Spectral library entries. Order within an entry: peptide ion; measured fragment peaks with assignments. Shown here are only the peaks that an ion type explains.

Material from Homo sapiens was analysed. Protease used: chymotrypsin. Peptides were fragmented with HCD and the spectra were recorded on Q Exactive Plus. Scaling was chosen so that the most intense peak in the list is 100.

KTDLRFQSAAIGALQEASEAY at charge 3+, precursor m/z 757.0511
101.071/11% [immonium Q],
102.055/20% [immonium E],
120.081/9% [immonium F],
136.075/27% [immonium Y],
159.076/4% [int. SA],
182.081/53% [y1+],
183.077/7% [int. EA-H2O],
199.071/12% [int. TD-H2O],
201.087/5% [int. EA],
217.081/15% [int. TD],
242.150/16% [int. LQ],
253.118/27% [y2+],
258.108/19% [int. QE],
270.108/12% [int. EAS-H2O],
288.118/14% [int. EAS],
329.144/7% [int. QEA],
371.191/5% [int. LQE],
559.801/10% [b10++],
616.342/12% [b11++],
644.851/15% [b12++],
680.371/100% [b13++],
736.912/56% [b14++],
800.939/37% [b15++],
856.949/5% [b16-NH3++],
865.460/23% [b16++],
900.982/15% [b17++],
935.488/10% [b18-H2O++],
935.993/13% [b18-NH3++],
944.485/6% [b18++],
1000.017/6% [b19-H2O++],
1000.503/5% [b19-NH3++],
1009.019/9% [b19++],
1044.531/5% [b20++],
1118.600/7% [b10+],
1231.671/7% [b11+]
ID confidence: 99%